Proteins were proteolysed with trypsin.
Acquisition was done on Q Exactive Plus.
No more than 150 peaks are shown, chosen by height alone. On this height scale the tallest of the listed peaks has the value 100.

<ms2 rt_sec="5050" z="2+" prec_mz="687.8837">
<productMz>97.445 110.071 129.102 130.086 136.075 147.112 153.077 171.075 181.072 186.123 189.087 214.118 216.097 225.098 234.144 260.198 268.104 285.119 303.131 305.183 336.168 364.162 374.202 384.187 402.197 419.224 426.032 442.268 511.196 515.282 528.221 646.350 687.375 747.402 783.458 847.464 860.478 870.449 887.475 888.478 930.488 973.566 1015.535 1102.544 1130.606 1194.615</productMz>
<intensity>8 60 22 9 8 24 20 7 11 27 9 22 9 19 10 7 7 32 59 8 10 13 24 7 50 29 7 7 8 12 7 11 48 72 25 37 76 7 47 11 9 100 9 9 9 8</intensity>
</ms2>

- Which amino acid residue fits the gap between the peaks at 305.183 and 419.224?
  Measured gap 114.041 versus residue mass 114.043: a match to asparagine (N).

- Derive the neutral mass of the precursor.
  1373.753 Da, i.e. (m/z − 1.00728) × 2.

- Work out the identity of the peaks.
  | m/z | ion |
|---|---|
| 147.112 | y1 +K |
| 234.144 | y2 +S |
| 305.183 | y3 +A |
| 419.224 | y4 +N |
| 646.350 | y6 +NI |
| 747.402 | y7 +T |
| 374.202 | y7^2 |
| 860.478 | y8 +L |
| 973.566 | y9 +L |
| 189.087 | b2 +ST |
| 303.131 | b3 +N |
| 402.197 | b4 +V |
| 515.282 | b5 +L |
| 129.102 | y1-18 |
| 130.086 | y1-17 |
| 171.075 | b2-18 |
| 285.119 | b3-18 |
| 384.187 | b4-18 |
| 186.123 | int NV-28 |
| 214.118 | int NV |
| 216.097 | int TN |
| 442.268 | int LLTN |

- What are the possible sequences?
  STNVLLTNINASK
Certainty: near certain
Close rivals: n/a

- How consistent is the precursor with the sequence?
  The mass error is +1.0 ppm, as the calculated m/z is 687.8830.

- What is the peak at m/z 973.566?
  The ion y9 accounts for m/z 973.566: the last 9 residues (LLTNINASK), charge 1+.

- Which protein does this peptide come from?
  T-complex protein 1 subunit zeta, putative (PBANKA_0107300, A0A509AAP0), residues 15 to 27.